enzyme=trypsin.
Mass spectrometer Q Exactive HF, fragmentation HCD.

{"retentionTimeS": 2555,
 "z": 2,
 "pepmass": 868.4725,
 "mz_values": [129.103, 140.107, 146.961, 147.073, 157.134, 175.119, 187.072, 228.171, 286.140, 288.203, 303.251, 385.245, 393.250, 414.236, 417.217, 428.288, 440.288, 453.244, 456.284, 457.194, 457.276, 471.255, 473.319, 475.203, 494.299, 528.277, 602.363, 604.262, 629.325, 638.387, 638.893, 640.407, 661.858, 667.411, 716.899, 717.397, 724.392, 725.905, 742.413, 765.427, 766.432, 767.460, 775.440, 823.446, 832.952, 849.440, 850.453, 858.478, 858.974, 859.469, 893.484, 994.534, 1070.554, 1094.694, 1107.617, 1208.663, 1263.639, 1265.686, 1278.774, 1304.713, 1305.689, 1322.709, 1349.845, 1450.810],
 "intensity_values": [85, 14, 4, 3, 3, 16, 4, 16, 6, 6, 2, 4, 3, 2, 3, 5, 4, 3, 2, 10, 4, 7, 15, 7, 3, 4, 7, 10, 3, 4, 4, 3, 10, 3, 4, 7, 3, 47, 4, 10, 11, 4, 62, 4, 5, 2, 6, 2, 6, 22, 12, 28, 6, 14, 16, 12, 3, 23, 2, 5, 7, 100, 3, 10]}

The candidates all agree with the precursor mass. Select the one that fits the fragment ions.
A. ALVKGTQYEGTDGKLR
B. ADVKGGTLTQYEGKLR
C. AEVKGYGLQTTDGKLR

Answer: B (ADVKGGTLTQYEGKLR).

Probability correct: 99%
Peak annotations:
175.119	y1
187.072	b2
228.171	int. VK
286.140	b3
288.203	y2
414.236	b4
453.244	b5-H2O
471.255	b5
473.319	y4
528.277	b6
602.363	y5
629.325	b7
661.858	y12(2+)
716.899	y13-H2O(2+)
717.397	y13-NH3(2+)
725.905	y13(2+)
742.413	b8
765.427	y6
766.432	y14-H2O(2+)
775.440	y14(2+)
832.952	y15(2+)
859.469	parent-H2O(2+)
893.484	y7
994.534	y8
1107.617	y9
1208.663	y10
1265.686	y11
1305.689	y12-NH3
1322.709	y12
1450.810	y13